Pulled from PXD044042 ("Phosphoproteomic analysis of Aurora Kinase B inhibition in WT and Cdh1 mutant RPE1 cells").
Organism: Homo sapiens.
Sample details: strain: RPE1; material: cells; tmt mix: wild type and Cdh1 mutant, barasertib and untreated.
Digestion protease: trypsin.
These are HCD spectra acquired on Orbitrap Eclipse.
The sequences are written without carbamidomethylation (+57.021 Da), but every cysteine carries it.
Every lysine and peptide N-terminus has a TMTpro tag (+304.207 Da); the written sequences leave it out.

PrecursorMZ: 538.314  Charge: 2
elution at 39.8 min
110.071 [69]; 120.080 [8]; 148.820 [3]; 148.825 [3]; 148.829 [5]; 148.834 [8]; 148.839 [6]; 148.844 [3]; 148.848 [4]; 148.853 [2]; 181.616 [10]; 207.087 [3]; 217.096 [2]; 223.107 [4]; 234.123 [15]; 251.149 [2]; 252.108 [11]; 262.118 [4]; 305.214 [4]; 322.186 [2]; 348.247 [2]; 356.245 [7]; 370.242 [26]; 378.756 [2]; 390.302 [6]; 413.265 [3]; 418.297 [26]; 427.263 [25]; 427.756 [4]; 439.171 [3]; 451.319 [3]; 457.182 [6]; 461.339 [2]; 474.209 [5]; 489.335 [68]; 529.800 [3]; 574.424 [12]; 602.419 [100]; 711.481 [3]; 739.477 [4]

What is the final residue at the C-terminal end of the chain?
G = glycine.

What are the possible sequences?
1. LALHNFG, probability 95%

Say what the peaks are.
110.071 [imm(H)], 120.080 [imm(F)], 223.107 [y2], 234.123 [NF-28 internal], 251.149 [LH internal], 252.108 [HN internal], 262.118 [NF internal], 305.214 [cleaved tag], 322.186 [ALH internal], 370.242 [b4^2+], 390.302 [a1], 418.297 [b1], 427.263 [b5^2+], 457.182 [y4-17], 461.339 [a2], 474.209 [y4], 489.335 [b2], 529.800 [prec-17^2+], 574.424 [a3], 602.419 [b3], 711.481 [a4], 739.477 [b4]